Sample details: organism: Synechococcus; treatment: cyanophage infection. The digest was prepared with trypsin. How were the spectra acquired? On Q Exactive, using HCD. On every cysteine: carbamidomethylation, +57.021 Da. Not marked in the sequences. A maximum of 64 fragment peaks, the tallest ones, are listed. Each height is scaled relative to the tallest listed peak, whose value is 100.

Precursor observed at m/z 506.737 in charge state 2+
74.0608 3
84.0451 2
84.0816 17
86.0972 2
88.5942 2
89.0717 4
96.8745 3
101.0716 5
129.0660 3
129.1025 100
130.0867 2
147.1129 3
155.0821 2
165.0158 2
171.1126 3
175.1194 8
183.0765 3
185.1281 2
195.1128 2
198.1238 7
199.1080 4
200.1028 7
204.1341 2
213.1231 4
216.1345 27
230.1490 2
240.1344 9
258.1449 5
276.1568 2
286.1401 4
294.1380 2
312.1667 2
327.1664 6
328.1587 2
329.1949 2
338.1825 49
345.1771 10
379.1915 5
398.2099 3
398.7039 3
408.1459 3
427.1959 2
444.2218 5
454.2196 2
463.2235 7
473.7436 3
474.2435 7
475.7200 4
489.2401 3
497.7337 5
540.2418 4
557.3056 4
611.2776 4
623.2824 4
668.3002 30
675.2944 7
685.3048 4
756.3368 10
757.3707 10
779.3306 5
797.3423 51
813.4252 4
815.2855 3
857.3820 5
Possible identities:
1) SKEGASDYR (confidence 99%)
Modifications: none
Calculated monoisotopic mass: 1011.4621 Da
Share of listed intensity explained: 52%
Cleavages seen: 7 of 8
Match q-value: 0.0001
Residues the ladder does not order: S6-D7
Peak labels: immonium E-H2O at 84.0451, immonium K-NH3 at 84.0816, int GA-CO at 101.0716, int GA at 129.0660, y1 at 175.1194, b2-H2O at 198.1238, b2-NH3 at 199.1080, b2 at 216.1345, int KE-CO at 230.1490, int KE-H2O at 240.1344, int KE at 258.1449, b3-H2O at 327.1664, y2 at 338.1825, b3 at 345.1771, y8-H2O²⁺ at 454.2196, y8²⁺ at 463.2235, parent-H2O²⁺ at 497.7337, y4 at 540.2418, y5 at 611.2776, y6 at 668.3002, b7 at 675.2944, y7-H2O at 779.3306, y7 at 797.3423